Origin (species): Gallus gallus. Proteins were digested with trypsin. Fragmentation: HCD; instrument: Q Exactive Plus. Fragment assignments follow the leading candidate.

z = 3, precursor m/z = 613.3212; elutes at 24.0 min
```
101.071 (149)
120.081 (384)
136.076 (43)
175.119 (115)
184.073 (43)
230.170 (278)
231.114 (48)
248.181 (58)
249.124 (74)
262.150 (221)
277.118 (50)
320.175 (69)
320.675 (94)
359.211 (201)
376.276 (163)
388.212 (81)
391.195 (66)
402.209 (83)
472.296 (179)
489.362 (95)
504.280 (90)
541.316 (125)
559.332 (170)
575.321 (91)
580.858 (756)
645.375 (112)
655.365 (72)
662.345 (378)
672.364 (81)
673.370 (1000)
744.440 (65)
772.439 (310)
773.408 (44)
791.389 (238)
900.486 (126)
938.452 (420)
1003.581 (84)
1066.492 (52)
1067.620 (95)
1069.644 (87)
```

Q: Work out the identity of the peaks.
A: y1 +R at 175.119; y2 +S at 262.150; y3 +E at 391.195; y4 +I at 504.280; y5 +A at 575.321; y6 +S at 662.345; y7 +E at 791.389; y8 +F at 938.452; b1 +[TMT6plex]-E at 359.211; b2 +I at 472.296; b3 +S at 559.332; b4 +N at 673.370; b5 +V at 772.439; b6 +Q at 900.486; b3-18 at 541.316; b4-18 at 655.365; a4 at 645.375; a5 at 744.440; internal FE-28 at 249.124; internal FE at 277.118; imm Q at 101.071; imm F at 120.081; tag ion at 230.170

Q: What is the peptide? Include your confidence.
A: [TMT6plex]-EISNVQFESAIESR
ID confidence: confident, 99%

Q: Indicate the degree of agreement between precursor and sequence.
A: That is an error of -0.2 ppm, since the calculated m/z is 613.3213.

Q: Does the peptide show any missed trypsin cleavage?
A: There are none.

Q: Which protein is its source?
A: MICOS complex subunit MIC27 (APOOL, Q5ZK55), residues 205 to 218.

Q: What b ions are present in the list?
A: b1, b2, b3, b4, b5 and b6.